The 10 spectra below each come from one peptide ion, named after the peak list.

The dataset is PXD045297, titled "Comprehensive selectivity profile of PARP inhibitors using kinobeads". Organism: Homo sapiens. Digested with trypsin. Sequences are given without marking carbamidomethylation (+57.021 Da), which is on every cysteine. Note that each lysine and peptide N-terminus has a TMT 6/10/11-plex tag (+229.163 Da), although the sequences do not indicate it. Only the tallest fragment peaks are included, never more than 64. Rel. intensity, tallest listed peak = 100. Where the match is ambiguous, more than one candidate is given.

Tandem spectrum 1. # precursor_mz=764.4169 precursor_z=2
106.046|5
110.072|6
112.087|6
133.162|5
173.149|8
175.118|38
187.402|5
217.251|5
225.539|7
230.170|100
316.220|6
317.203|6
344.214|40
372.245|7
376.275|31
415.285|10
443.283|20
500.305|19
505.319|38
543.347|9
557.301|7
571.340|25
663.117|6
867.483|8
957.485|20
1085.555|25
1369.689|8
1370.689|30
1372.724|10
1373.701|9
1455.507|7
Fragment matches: y1 +R at 175.118, y10 at 957.485, y12 +GA at 1085.555, b1 +N at 344.214, b2 +V at 443.283, b3 +G at 500.305, b4 +A at 571.340, b8 at 867.483, a1 at 316.220, a2 at 415.285, a4 at 543.347, imm(R-NH3) at 112.087, cleaved tag at 230.170
Top hit: NVGAPAAGMNAAVR
Confidence: good, 90%

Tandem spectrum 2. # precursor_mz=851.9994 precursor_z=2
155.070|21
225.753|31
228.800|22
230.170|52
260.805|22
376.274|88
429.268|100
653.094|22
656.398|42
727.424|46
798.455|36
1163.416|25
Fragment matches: y1 +K at 376.274, b3 +GAA at 429.268, b5 +VQ at 656.398, b6 +A at 727.424, b7 +A at 798.455, cleaved tag at 230.170
Top hit: GAAVQAAILMGDK
Confidence: good, 90%

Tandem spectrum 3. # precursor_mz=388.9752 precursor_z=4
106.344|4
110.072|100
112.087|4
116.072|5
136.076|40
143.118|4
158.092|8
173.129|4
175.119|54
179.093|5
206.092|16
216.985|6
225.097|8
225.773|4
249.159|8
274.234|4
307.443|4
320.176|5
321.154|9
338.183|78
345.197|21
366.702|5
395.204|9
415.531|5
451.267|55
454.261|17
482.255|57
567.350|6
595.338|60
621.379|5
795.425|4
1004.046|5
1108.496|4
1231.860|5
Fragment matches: y1 +R at 175.119, y2 +Y at 338.183, y3 +I at 451.267, b1 +D at 345.197, b2 +H at 482.255, b3 +L at 595.338, b4++ +H at 366.702, y1-NH3 at 158.092, y2-NH3 at 321.154, a2 at 454.261, a3 at 567.350, int HS at 225.097, int HSLG at 395.204, imm(H) at 110.072, imm(R-NH3) at 112.087, imm(Y) at 136.076
Top hit: DHLHSLGIIYR
Confidence: firm, 99%

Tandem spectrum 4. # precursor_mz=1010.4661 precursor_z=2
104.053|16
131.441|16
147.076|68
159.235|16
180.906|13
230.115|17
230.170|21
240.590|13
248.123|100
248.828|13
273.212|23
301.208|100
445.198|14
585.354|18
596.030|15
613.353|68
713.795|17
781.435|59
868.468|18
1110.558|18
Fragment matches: y1 +Q at 147.076, y2 +T at 248.123, b1 +A at 301.208, b4 +PNT at 613.353, b6 +PA at 781.435, b7 +S at 868.468, b10 +GAN at 1110.558, y2-H2O at 230.115, y4-H2O at 445.198, a1 at 273.212, a4 at 585.354, imm(M) at 104.053, cleaved tag at 230.170
Top hit: APNTPASGANGDGSMSQTQ
Confidence: good, 90%

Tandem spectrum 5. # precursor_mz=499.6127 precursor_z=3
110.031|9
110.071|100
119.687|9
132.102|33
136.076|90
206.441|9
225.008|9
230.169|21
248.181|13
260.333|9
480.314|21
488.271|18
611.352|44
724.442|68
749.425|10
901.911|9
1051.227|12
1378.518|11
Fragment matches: y1 +L at 132.102, b2 +LH at 480.314, b3 +M at 611.352, b4 +L at 724.442, b6++ +HN at 488.271, imm(H) at 110.071, imm(Y) at 136.076, cleaved tag at 230.169
Top hit: LHMLHNQYVL
Confidence: firm, 99%

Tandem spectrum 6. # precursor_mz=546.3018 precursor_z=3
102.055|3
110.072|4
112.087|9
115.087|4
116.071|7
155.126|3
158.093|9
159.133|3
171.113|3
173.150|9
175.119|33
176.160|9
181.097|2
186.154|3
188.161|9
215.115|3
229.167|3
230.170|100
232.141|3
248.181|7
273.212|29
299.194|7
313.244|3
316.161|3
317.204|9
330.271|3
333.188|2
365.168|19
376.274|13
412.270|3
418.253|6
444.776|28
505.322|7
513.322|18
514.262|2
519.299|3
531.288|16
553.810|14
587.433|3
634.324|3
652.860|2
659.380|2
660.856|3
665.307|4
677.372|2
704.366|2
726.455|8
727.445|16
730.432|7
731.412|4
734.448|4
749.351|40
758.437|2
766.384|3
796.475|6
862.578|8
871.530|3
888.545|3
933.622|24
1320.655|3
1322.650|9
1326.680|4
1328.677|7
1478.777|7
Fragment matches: y1 +R at 175.119, y2 +G at 232.141, y3 +T at 333.188, y5 +PT at 531.288, y6 +K at 888.545, y6++ at 444.776, y10++ at 660.856, b1 +S at 317.204, b2 +T at 418.253, b4 +ES at 634.324, b5 +D at 749.351, b6++ +K at 553.810, b8++ +PT at 652.860, y1-NH3 at 158.093, y2-NH3 at 215.115, y3-NH3 at 316.161, y5-NH3 at 514.262, y6-NH3 at 871.530, a3 at 519.299, imm(E) at 102.055, imm(R-NH3) at 112.087, cleaved tag at 230.170
Top hit: STESDKPTTGR
Confidence: firm, 99%

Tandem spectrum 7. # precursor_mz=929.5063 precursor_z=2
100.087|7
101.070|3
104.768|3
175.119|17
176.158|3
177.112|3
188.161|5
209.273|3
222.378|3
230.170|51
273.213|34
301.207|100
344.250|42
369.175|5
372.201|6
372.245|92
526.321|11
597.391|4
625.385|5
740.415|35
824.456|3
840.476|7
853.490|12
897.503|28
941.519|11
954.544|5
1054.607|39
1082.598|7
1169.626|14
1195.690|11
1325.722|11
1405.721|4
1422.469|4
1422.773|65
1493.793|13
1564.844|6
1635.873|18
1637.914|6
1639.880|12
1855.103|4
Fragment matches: y1 +R at 175.119, b1 +A at 301.207, b2 +A at 372.245, b4 +PG at 526.321, b5 +V at 625.385, b6 +D at 740.415, b7 +L at 853.490, b8 +T at 954.544, b9 +Q at 1082.598, b10 +L at 1195.690, y3-CH4SO at 372.201, y8-CH4SO at 941.519, y10-CH4SO at 1169.626, y12-CH4SO at 1325.722, y13-CH4SO at 1422.773, a1 at 273.213, a2 at 344.250, a5 at 597.391, a9 at 1054.607, p-CH4SO++ at 897.503, int PGVD at 369.175, imm(Q) at 101.070, cleaved tag at 230.170
Top hit: AAPGVDLTQLLNNM[Oxidation]R
Confidence: firm, 99%

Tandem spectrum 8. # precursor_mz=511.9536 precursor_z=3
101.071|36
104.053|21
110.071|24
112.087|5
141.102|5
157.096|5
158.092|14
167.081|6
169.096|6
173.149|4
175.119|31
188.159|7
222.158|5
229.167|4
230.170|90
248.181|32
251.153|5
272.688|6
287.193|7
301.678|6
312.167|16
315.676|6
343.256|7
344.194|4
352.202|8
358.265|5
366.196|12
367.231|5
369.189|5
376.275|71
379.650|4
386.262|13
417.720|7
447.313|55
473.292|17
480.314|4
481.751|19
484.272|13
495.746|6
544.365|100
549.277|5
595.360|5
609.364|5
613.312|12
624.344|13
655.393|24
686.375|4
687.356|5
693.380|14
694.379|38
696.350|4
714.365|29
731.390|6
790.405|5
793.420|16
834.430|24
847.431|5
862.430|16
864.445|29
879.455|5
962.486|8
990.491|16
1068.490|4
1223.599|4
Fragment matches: y1 +K at 376.275, y2 +A at 447.313, y3 +P at 544.365, y3++ at 272.688, b2++ +RD at 251.153, b3++ +E at 315.676, b4 +T at 731.390, b4++ at 366.196, b5 +M at 862.430, b6 +Q at 990.491, b6++ at 495.746, y1-H2O at 358.265, y4-NH3 at 655.393, b2-NH3 at 484.272, b3-NH3 at 613.312, b4-NH3 at 714.365, a5 at 834.430, a6 at 962.486, int PA-CO at 141.102, int PA at 169.096, imm(Q) at 101.071, imm(M) at 104.053, imm(R-NH3) at 112.087, cleaved tag at 230.170
Top hit: RDETMQPAK
Confidence: firm, 99%

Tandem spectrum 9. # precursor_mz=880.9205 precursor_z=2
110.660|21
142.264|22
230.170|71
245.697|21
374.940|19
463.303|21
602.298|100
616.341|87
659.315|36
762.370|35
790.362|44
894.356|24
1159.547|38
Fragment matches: y6 at 616.341, y11 at 1159.547, b3 +QEN[Deamidated] at 602.298, b4 +G at 659.315, b5 +M at 790.362, a5 at 762.370, cleaved tag at 230.170
Top hit: QEN[Deamidated]GMPEEPATTAR
Confidence: good, 85%

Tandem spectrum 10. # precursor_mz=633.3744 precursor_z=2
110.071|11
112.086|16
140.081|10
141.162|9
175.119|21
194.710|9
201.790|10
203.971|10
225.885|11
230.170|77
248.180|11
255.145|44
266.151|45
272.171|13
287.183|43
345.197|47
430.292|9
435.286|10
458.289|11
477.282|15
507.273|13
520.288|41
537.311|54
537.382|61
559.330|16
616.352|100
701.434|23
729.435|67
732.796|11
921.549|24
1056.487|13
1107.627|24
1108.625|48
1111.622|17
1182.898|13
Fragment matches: y1 +R at 175.119, y2 +P at 272.171, y5 +PPA at 537.311, y9 at 921.549, b1 +D at 345.197, b3 +LT at 559.330, b4 +G at 616.352, b5 +I at 729.435, y2-NH3 at 255.145, y5-NH3 at 520.288, a2 at 430.292, int PPA at 266.151, imm(R-NH3) at 112.086, cleaved tag at 230.170
Top hit: DLTGIPPAPR
Confidence: firm, 99%